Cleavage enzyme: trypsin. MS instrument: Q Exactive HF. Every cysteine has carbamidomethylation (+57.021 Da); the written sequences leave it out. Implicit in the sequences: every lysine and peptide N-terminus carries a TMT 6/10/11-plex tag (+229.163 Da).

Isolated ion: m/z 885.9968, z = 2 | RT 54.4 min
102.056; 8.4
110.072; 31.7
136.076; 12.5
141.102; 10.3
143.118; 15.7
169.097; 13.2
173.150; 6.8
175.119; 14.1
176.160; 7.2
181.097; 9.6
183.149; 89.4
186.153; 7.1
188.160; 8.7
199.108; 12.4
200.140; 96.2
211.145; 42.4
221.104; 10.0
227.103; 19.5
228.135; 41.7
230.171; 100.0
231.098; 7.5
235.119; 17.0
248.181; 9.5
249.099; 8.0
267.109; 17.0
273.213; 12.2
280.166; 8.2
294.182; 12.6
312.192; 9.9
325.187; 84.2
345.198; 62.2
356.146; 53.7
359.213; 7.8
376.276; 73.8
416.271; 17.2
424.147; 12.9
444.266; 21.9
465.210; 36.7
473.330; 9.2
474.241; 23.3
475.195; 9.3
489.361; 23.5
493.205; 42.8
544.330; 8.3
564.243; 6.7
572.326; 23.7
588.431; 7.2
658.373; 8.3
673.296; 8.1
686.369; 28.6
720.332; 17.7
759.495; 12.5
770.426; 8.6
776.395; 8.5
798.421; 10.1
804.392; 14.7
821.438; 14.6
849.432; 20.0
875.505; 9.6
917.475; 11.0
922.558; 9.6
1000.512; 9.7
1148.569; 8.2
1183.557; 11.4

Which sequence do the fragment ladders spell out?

The precursor ion at m/z 885.9968 carries charge 2+, so its neutral mass is 1769.979 Da.

Stepping through the y ions from the C-terminus, beginning from water plus a proton (19.018):
y1 376.276: +357.258 = K(+229.16)
y2 489.361: +113.085 = L/I
y3 588.431: +99.070 = V
y5 759.495: +171.064 = tentatively G + N, order unknown
y6 922.558: +163.063 = Y
From the end of the y ladder to the whole peptide (MH+): 848.43 = a stretch of undetermined residues

b ladder, starting at 1.007 for a proton, read from the N-terminus:
b1 345.198: +344.191 = D with the terminal +229.16
b2 444.266: +99.068 = V
b3 572.326: +128.060 = Q
b4 686.369: +114.043 = N
b5 849.432: +163.063 = Y
b 1183.557: +334.125 = a stretch of undetermined residues
Delta (MH+ - H2O - last b): 569.42 = a stretch of undetermined residues

The steps fix DVQNYY<gap 171.064>VLK, where a mass stands for residues that they leave open. Leu and Ile weigh the same, so both are written L.

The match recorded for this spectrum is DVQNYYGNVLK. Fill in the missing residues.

GN accounts for the 171.064 gap (calc. 171.064).
Peptide mass: 1769.972 Da (calculated).

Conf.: 99%
Fragment matches: whole tag 230.171 | y1 376.276 | b1 345.198 | b4 686.369 | b3 572.326 | y2 489.361 | b2 444.266 | b5 849.432 | a2 416.271 | a5 821.438 | y5 759.495 | Y immonium 136.076 | b8 1183.557 | y6 922.558 | a3 544.330 | a4 658.373 | y3 588.431